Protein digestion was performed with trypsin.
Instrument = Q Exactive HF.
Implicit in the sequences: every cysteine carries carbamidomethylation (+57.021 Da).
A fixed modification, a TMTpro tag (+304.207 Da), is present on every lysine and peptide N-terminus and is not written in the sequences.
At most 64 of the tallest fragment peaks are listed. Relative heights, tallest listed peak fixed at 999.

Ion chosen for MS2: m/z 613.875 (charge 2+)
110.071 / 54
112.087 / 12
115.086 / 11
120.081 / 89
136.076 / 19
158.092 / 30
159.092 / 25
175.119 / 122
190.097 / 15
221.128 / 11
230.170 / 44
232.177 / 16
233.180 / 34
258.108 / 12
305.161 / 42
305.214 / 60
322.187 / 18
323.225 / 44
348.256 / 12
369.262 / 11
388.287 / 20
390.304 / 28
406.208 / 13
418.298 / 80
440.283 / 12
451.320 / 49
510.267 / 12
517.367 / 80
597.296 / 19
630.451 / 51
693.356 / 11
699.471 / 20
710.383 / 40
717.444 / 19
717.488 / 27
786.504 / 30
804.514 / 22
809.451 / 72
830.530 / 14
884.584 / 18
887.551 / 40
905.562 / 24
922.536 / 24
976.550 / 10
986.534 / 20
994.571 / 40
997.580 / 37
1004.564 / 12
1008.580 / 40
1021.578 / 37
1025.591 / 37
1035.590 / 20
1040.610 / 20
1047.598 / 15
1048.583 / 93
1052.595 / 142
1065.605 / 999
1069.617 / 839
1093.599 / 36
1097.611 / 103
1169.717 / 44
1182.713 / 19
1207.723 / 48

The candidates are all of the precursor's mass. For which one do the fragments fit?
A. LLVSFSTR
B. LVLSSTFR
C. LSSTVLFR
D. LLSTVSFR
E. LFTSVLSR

B, namely LVLSSTFR. Matches among the b and y ions: 7 for A, 12 for B, 5 for C, 5 for D and 3 for E.

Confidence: 99%
Peak labels:
112.087 → imm R-NH3
120.081 → imm F
158.092 → y1-NH3
175.119 → y1
305.161 → y2-NH3
305.214 → whole tag
322.187 → y2
390.304 → a1
406.208 → y3-NH3
418.298 → b1
510.267 → y4
517.367 → b2
597.296 → y5
630.451 → b3
693.356 → y6-NH3
699.471 → b4-H2O
710.383 → y6
717.488 → b4
786.504 → b5-H2O
804.514 → b5
809.451 → y7
887.551 → b6-H2O
905.562 → b6